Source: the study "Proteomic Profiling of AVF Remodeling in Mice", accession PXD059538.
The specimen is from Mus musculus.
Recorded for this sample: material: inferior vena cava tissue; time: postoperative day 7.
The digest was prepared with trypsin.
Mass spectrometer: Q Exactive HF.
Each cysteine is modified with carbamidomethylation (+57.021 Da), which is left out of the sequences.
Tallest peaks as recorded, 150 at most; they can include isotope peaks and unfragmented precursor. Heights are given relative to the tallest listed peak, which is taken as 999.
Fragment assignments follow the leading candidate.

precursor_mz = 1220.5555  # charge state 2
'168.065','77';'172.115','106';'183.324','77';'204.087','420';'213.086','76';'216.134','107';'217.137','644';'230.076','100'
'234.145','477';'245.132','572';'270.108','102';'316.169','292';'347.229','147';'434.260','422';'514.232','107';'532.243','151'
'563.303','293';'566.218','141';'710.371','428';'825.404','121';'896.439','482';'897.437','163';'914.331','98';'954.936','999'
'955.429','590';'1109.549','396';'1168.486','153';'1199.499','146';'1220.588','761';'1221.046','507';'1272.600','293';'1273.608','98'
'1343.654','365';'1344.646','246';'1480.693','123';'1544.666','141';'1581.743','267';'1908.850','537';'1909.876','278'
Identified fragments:
* 234.145 = y2 +SK
* 347.229 = y3 +L
* 434.260 = y4 +S
* 563.303 = y5 +E
* 710.371 = y6 +F
* 825.404 = y7 +D
* 896.439 = y8 +A
* 1109.549 = y10 +NV
* 1272.600 = y11 +Y
* 1343.654 = y12 +A
* 1480.693 = y13 +H
* 1581.743 = y14 +T
* 1908.850 = y17 +PDD
* 954.936 = y17^2
* 245.132 = b2 +MI
* 316.169 = b3 +A
* 532.243 = b5 +TD
* 1168.486 = b11
* 1544.666 = b14 +YNV
* 216.134 = y2-18
* 514.232 = b5-18
* 217.137 = a2
* 213.086 = int. DP
* 566.218 = int. PDDTH
* 897.437 = y8 13C
* 1273.608 = y11 13C
* 1344.646 = y12 13C
Rank 1: MIATDPDDTHAYNVADFESLSK
Posterior probability: 0.99
Modified residues: none; Molecular formula: C105H158N26O39S; Calculated mass: 2439.0900 Da; Error: +2.6 ppm; Matched intensity: 72%; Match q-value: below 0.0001; Species: Mus musculus; Neutral mass: 2439.096 Da